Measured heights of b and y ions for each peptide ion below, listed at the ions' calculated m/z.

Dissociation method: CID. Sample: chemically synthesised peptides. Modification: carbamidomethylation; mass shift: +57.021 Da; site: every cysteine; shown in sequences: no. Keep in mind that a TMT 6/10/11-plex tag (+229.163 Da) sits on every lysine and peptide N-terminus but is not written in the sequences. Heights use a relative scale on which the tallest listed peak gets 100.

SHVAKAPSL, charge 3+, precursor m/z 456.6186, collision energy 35
219.1339	4	y2
227.6342	3	b2^2
277.1684	11	b3^2
312.6870	7	b4^2
316.1867	35	y3
317.2022	8	b1
387.2238	9	y4
408.2631	3	y6^2
491.3159	45	b5^2
526.3267	100	y8^2
553.3296	5	b3
618.8769	3	b8^2
744.4817	8	y5
815.5188	8	y6

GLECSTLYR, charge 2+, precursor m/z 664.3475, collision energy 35
287.1917	20	b1
320.1767	2	y5^2
338.1823	9	y2
400.2757	24	b2
451.2664	8	y3
464.7133	4	y7^2
529.3184	70	b3
552.3140	6	y4
639.3461	21	y5
689.3490	18	b4
776.3810	16	b5
799.3767	80	y6
877.4287	67	b6
928.4193	61	y7
990.5128	100	b7
1041.5034	16	y8
1153.5760	76	b8

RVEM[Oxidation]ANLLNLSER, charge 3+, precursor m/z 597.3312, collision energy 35
307.6948	33	b3^2
473.7525	67	b6^2
530.2946	100	b7^2
586.8366	33	b8^2
618.3206	100	y5
643.8580	67	b9^2
700.4001	33	b10^2
731.4046	100	y6
743.9161	67	b11^2
808.4374	100	b12^2